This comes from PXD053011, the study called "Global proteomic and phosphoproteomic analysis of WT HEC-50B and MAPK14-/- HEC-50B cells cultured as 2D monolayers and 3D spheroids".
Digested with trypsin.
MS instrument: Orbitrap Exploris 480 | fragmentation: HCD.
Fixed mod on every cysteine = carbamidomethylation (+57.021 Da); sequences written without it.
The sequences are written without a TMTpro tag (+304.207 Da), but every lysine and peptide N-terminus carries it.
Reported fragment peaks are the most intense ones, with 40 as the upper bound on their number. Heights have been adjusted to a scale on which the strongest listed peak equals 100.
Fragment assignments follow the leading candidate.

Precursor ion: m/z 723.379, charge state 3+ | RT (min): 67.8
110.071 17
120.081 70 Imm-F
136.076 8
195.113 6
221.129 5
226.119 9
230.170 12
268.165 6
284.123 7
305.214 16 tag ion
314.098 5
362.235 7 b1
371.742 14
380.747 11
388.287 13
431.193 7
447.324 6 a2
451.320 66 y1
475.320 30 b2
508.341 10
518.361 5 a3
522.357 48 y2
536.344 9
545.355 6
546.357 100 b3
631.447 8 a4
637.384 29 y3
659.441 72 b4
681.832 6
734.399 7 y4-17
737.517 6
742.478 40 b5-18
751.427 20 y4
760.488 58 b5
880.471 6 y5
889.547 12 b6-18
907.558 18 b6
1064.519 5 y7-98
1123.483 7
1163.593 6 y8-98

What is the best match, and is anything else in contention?
GLAITFVS(+79.97)DENDAK
Certainty: confident, 99%